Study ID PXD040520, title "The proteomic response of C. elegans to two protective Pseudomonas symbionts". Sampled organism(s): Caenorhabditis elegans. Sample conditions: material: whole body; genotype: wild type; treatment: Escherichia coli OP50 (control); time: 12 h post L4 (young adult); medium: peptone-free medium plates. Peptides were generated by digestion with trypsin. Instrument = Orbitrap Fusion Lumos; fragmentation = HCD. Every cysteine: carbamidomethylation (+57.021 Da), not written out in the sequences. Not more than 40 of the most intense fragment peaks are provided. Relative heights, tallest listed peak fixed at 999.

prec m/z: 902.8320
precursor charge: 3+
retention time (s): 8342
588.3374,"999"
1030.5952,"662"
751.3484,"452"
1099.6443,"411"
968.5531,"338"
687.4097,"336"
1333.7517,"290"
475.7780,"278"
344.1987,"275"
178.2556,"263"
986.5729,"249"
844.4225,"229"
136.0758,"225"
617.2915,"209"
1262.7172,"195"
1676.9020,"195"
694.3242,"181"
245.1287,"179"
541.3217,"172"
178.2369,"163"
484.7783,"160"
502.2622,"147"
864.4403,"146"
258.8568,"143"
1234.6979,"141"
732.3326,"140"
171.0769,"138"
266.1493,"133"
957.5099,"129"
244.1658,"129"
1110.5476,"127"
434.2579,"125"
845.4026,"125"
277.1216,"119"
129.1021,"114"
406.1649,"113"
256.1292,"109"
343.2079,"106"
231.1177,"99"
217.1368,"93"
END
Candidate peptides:
- RGASVLSITTLYAQSGAPFVVPSAVSK - highly likely
Mods: none
Elemental formula: C122H200N32O37
Calculated mass: 2705.4752 Da
Bonds covered: 7 of 26
Precursor neutral mass: 2705.474 Da
Peaks accounted for: 588.3374 = y6; 687.4097 = y7; 1030.5952 = y10; 986.5729 = b10; 1099.6443 = b11; 1262.7172 = b12; 1333.7517 = b13; 1676.9020 = b17; 129.1021 = y1-H2O; 434.2579 = b9-H2O 2+; 968.5531 = b10-H2O; 484.7783 = b10-H2O 2+; 541.3217 = b11-H2O 2+; 245.1287 = int. PF; 256.1292 = int. PSA; 344.1987 = int. PFV; 136.0758 = imm. Y